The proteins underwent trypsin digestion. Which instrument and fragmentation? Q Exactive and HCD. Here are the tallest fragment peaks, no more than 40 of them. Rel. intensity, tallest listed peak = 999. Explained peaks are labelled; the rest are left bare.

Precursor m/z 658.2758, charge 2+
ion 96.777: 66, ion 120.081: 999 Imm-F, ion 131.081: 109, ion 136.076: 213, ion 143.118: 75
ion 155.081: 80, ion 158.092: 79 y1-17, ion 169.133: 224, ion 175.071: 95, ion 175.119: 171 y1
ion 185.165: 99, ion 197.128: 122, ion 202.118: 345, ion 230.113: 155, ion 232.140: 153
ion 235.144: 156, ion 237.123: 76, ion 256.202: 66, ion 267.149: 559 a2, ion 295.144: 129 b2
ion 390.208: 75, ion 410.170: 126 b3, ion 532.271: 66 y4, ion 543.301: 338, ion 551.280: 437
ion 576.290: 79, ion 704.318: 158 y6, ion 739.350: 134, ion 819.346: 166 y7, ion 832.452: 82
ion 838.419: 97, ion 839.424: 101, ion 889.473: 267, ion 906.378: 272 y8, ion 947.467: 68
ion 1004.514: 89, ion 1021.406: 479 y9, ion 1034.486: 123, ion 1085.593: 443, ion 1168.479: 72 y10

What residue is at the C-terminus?
Arginine, written R.

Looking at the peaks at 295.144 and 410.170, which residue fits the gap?
Peak-to-peak difference 115.026; matches aspartate (D), residue mass 115.027.

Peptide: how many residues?
The peptide has 11 residues.

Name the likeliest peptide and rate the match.
FFDSN[Deamidated]GDELDR, probability 0.99

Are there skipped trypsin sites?
Missed sites: 0.

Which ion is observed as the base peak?
The annotation at m/z 120.081 is Imm-F, which stands for the immonium ion of phenylalanine.

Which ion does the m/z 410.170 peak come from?
Identity of m/z 410.170: b3 - the first 3 residues (FFD), charge 1+.